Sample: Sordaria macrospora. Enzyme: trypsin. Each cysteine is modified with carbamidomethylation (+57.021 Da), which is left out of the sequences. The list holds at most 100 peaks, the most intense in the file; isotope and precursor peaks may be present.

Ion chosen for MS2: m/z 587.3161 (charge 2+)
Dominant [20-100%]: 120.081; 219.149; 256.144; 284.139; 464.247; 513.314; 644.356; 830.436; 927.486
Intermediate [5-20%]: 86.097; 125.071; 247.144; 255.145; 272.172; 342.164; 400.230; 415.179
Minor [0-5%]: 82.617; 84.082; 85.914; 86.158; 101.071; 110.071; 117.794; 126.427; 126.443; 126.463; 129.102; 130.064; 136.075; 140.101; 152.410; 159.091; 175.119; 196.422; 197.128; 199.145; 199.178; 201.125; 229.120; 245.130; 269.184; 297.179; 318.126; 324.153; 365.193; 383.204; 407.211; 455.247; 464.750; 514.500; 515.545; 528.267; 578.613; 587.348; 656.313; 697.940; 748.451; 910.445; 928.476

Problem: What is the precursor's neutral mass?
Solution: Applying (m/z − 1.00728) × 2 yields 1172.618 Da.

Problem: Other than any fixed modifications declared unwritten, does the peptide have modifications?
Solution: No modifications to list.

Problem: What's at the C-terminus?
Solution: Arginine (R)

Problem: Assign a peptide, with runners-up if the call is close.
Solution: FVPWMLQPR (99%)

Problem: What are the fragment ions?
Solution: 86.097 [imm. L/I], 101.071 [imm. Q], 120.081 [imm. F], 159.091 [imm. W], 175.119 [y1], 197.128 [int. VP], 219.149 [a2], 245.130 [int. ML], 247.144 [b2], 255.145 [y2-NH3], 256.144 [int. PW-CO], 272.172 [y2], 284.139 [int. PW], 318.126 [int. WM], 383.204 [y3-NH3], 400.230 [y3], 407.211 [y6-NH3^2+], 415.179 [int. PWM], 464.247 [y7^2+], 464.750 [y7^2+ isotope], 513.314 [y4], 528.267 [int. PWML], 644.356 [y5], 830.436 [y6], 927.486 [y7]